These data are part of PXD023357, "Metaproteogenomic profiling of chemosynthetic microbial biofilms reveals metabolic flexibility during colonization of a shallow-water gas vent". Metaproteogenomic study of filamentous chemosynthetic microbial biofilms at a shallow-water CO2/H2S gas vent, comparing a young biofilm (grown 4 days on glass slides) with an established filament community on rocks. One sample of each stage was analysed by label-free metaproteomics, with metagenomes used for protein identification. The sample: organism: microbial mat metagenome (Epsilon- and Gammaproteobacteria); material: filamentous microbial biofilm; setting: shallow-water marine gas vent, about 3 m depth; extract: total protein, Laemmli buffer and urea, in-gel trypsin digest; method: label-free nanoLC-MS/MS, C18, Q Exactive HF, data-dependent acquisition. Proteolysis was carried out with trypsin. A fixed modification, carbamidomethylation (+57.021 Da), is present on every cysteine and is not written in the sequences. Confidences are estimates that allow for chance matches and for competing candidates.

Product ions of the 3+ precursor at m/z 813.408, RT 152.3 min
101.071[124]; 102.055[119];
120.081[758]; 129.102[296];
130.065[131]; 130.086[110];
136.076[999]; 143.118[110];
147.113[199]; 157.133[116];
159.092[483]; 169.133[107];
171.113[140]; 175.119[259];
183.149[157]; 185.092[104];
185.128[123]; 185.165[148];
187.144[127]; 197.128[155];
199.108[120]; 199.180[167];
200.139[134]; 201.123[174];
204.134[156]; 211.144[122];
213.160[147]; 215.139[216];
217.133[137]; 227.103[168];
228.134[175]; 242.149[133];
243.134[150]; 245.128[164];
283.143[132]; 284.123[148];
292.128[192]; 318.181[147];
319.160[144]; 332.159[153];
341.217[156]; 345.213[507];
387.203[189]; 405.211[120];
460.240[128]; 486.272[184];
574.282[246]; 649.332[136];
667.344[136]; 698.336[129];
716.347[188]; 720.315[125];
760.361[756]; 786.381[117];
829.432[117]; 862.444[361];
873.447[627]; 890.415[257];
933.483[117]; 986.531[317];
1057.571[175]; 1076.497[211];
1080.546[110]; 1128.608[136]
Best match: none found
Observed mass: 2437.202 Da